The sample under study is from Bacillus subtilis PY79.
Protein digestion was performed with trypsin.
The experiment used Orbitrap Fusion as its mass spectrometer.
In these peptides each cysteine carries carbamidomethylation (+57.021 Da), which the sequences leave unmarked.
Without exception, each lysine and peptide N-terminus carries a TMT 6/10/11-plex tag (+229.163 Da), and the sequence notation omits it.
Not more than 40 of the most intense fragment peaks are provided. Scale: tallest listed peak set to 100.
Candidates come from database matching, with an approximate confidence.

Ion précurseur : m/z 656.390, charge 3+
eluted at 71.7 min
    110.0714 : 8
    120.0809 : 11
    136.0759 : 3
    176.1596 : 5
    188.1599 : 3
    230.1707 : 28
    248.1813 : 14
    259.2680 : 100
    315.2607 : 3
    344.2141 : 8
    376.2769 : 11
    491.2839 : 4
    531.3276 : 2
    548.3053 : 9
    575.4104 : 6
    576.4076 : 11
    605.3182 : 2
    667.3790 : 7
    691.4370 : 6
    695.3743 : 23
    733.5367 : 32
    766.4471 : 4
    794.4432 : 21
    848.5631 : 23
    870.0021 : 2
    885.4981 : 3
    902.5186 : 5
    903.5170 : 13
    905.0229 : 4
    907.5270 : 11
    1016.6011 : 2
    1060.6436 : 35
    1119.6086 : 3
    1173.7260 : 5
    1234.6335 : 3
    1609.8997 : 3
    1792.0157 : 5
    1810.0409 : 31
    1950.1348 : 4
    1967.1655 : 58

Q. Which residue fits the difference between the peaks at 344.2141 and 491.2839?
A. It works out to 147.0698, which fits phenylalanine (F) (residue mass 147.0684).

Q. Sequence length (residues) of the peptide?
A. Peptide length = 11 residues.

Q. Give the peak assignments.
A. y1 376.2769; y2 733.5367; y3 848.5631; y5 1060.6436; y6 1173.7260; b1 344.2141; b2 491.2839; b3 548.3053; b4 695.3743; b5 794.4432; b6 907.5270; b8 1119.6086; b9 1234.6335; a4 667.3790; a5 766.4471; prec 1967.1655; imm. F 120.0809; whole tag 230.1707

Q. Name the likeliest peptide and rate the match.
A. NFGFVIPDDKK, 99%